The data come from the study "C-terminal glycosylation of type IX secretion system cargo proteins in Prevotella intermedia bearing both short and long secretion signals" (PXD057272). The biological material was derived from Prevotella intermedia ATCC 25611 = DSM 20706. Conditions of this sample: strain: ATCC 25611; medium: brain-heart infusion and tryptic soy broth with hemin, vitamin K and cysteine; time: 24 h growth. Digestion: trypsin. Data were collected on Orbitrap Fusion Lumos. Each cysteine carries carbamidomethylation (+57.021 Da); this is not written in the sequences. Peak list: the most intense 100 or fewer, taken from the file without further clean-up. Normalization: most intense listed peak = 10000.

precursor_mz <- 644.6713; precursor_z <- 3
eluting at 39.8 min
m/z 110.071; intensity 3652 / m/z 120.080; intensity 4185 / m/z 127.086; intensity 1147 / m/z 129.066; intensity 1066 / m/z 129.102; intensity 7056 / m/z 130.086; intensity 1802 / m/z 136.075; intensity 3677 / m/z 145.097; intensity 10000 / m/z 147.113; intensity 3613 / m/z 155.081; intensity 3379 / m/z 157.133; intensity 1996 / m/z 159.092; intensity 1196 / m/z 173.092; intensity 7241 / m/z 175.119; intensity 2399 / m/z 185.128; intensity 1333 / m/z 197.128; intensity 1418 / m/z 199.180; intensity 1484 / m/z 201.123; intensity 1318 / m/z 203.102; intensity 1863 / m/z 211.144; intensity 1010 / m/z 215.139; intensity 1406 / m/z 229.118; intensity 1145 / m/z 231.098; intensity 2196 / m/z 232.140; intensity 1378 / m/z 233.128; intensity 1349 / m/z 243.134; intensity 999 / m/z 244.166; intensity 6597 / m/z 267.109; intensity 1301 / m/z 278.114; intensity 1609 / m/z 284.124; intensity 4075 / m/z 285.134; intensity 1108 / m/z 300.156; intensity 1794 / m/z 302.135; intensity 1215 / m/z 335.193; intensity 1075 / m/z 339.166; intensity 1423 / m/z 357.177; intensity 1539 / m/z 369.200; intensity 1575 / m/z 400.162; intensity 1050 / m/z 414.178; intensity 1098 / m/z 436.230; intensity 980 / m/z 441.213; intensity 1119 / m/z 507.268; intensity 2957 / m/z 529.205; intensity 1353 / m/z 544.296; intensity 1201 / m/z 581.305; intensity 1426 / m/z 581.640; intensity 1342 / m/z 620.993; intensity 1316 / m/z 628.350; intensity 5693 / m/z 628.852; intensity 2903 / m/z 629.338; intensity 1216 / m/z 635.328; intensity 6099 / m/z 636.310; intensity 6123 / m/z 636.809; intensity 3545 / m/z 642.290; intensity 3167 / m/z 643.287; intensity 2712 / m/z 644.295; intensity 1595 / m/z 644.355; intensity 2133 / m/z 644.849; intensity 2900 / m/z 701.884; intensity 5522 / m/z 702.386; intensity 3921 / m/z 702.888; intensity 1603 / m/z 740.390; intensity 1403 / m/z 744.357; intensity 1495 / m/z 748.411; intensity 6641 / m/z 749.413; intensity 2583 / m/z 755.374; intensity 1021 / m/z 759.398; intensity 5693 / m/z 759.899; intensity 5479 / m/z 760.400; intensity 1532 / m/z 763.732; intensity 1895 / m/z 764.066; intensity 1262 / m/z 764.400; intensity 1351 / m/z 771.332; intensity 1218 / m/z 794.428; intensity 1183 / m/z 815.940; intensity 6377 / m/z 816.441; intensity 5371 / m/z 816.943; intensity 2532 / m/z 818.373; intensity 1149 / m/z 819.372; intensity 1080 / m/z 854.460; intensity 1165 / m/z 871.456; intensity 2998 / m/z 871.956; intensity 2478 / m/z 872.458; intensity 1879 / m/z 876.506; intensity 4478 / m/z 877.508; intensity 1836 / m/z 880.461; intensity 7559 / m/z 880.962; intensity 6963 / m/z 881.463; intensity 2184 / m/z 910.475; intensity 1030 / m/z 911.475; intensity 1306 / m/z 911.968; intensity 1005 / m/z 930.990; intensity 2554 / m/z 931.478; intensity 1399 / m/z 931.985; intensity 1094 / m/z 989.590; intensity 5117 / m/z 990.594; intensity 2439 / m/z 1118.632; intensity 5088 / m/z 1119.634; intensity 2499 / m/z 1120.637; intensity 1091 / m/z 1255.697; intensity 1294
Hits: {"ATELDFHELKLQANFR": "high"}
Molecular formula: C87H134N24O26
Monoisotopic mass: 1930.9901 Da
Precursor mass error: +1.0 ppm
Matched intensity: 65%
Cleavages seen: 14 of 15
Order not fixed by the main ion series: N14-F15
Peak assignments: 175.119 y1 +R | 436.230 y3 +NF | 507.268 y4 +A | 635.328 y5 +Q | 748.411 y6 +L | 876.506 y7 +K | 989.590 y8 +L | 1118.632 y9 +E | 1255.697 y10 +H | 628.350 y10++ | 701.884 y11++ +F | 759.398 y12++ +D | 815.940 y13++ +L | 544.296 y13+++ | 880.461 y14++ +E | 930.990 y15++ +T | 620.993 y15+++ | 173.092 b2 +AT | 302.135 b3 +E | 871.456 y14-H2O++ | 155.081 b2-H2O | 284.124 b3-H2O | 145.097 a2 | 201.123 internal-LD-CO | 203.102 internal-TE-CO | 215.139 internal-EL-CO | 229.118 internal-LD | 231.098 internal-TE | 243.134 internal-EL | 267.109 internal-HE | 285.134 internal-FH | 400.162 internal-DFH | 414.178 internal-FHE | 529.205 internal-DFHE | 110.071 imm. H | 120.080 imm. F | 628.852 y10++ isotope | 702.386 y11++ isotope | 702.888 y11++ 2nd isotope | 749.413 y6 isotope | 759.899 y12++ isotope | 760.400 y12++ 2nd isotope | 816.441 y13++ isotope | 816.943 y13++ 2nd isotope | 871.956 y14-H2O++ isotope | 872.458 y14-H2O++ 2nd isotope | 877.508 y7 isotope | 880.962 y14++ isotope | 881.463 y14++ 2nd isotope | 990.594 y8 isotope | 1119.634 y9 isotope | 1120.637 y9 2nd isotope